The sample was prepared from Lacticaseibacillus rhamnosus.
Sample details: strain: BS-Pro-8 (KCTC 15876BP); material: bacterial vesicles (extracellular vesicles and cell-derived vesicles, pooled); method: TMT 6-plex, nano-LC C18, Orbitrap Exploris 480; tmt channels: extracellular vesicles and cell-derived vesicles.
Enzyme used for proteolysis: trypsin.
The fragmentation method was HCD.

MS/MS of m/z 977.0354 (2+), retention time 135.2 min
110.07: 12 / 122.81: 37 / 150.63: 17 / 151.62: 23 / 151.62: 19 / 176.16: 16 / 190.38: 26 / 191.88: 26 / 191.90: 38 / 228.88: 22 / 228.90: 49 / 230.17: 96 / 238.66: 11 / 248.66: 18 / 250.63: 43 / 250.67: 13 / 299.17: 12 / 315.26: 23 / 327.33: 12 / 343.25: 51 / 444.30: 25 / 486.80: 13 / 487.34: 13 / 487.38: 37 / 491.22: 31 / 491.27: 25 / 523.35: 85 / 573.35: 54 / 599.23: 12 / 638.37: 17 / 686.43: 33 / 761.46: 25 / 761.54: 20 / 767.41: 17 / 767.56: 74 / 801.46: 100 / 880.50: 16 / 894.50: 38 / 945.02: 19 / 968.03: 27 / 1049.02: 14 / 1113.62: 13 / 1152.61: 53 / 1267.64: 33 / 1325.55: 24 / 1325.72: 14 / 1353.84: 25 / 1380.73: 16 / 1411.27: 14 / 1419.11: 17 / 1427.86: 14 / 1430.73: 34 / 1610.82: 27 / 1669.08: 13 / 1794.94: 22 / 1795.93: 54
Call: (+229.16)-ITELN(+0.98)SNAIEDK(+229.16)F 99%
Chemical formula: C81[13C]8H143N17[15N]2O29 | Monoisotopic mass: 1952.0508 Da | Intensity explained: 47% | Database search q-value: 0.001
Annotation: 523.35 is y2 | 638.37 is y3 | 767.41 is y4 | 880.50 is y5 | 1152.61 is y8 | 1267.64 is y9 | 1380.73 is y10 | 1610.82 is y12 | 343.25 is b1 | 444.30 is b2 | 573.35 is b3 | 686.43 is b4 | 801.46 is b5 | 1430.73 is b11 | 894.50 is b12^2 | 315.26 is a1 | 968.03 is parent-H2O^2 | 299.17 is internal NAI | 230.17 is cleaved tag